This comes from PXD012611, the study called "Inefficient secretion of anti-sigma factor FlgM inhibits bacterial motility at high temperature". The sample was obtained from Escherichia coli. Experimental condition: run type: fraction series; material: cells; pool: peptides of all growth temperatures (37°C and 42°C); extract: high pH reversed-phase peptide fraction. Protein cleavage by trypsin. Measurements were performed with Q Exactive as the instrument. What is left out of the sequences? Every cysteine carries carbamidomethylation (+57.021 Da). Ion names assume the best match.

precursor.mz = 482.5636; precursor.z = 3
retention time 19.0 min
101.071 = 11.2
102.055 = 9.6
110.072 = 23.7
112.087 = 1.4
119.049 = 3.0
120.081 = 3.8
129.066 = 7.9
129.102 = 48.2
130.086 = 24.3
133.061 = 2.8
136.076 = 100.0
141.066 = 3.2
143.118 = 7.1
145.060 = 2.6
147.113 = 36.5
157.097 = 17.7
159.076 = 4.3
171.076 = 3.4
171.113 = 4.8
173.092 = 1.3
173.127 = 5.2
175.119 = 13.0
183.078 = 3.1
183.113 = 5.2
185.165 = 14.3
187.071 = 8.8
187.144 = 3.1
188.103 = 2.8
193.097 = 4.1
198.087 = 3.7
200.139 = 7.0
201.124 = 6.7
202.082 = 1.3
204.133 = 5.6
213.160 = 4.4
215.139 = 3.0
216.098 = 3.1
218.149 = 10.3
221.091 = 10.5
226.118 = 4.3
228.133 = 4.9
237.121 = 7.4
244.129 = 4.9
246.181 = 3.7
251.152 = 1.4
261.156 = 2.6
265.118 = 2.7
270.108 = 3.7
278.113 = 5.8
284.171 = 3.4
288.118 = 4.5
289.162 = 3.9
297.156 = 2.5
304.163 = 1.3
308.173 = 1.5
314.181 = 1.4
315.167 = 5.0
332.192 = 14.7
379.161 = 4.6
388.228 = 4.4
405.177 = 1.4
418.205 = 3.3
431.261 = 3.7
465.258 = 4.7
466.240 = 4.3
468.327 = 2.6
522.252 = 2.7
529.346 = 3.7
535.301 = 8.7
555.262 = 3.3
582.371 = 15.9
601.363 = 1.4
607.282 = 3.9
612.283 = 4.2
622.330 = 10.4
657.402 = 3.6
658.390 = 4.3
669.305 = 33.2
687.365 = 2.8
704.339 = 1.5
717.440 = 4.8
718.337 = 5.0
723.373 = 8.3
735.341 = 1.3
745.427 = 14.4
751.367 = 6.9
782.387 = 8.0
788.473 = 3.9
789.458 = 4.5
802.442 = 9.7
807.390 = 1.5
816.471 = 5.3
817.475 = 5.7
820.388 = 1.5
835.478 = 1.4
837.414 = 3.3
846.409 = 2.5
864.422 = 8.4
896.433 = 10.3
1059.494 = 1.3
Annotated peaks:
102.055: Imm-E
110.072: Imm-H
112.087: Imm-R-NH3
129.102: a2+
136.076: Imm-Y
157.097: b2+
175.119: y1+
228.133: internal IGG
270.108: internal GET-H2O
288.118: internal GET
304.163: y2+
379.161: internal TYN
418.205: y3+
555.262: y4+
612.283: y5+
669.305: y6+
782.387: y7+
896.433: y8+
1059.494: y9+
Sequences that fit:
1) VGETYNIGGHNER [99%]
Elemental formula: C60H92N20O22
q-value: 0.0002
Source protein: dTDP-glucose 4,6-dehydratase 2 (rffG, P27830)
Position in protein: 245-257
Species: Escherichia coli
Neutral mass: 1444.669 Da
Apparently also in the isolation window: YGSGGLVQGK [z=2] - y1+ 147.113, y2+ 204.133, b2+ 221.091, y3+ 332.192, y4+ 431.261, y6+ 601.363, y7+ 658.390, y9+ 802.442